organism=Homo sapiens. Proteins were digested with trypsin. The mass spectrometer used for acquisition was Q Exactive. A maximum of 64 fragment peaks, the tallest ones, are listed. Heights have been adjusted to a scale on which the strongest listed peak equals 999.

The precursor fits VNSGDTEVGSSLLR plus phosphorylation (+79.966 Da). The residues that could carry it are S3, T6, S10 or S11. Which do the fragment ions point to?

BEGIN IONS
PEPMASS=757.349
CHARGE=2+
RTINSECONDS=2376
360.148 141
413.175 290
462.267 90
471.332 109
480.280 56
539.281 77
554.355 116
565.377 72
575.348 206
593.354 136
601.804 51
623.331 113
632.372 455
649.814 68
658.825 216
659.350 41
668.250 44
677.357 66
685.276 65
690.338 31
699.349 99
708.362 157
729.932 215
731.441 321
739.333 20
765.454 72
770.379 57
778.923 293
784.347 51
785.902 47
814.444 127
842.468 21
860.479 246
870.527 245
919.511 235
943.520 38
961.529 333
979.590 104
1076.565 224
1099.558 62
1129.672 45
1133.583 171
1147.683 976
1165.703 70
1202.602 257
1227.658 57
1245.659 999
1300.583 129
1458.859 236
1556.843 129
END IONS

The position is S3, as in VNS(+79.97)GDTEVGSSLLR. Ion evidence (y9 at 961.529, y10 at 1076.565 and y11 at 1133.583) fits S3, not T6. Compatible with y6 at 632.372, y7 at 731.441 and y9 at 961.529: S3. Not compatible: S10. The site that agrees with y6 at 632.372, y7 at 731.441 and y9 at 961.529 is S3 and not S11.

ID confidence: 99%
Identified fragments: y5 575.348, y12-H3PO4++ 601.804, y6 632.372, y13-H3PO4++ 658.825, b7-H3PO4 685.276, p-H3PO4++ 708.362, y7 731.441, b8-H3PO4 784.347, y8-H2O 842.468, y8 860.479, y9-H2O 943.520, y9 961.529, y10 1076.565, y11 1133.583, y12-H3PO4 1202.602, y12 1300.583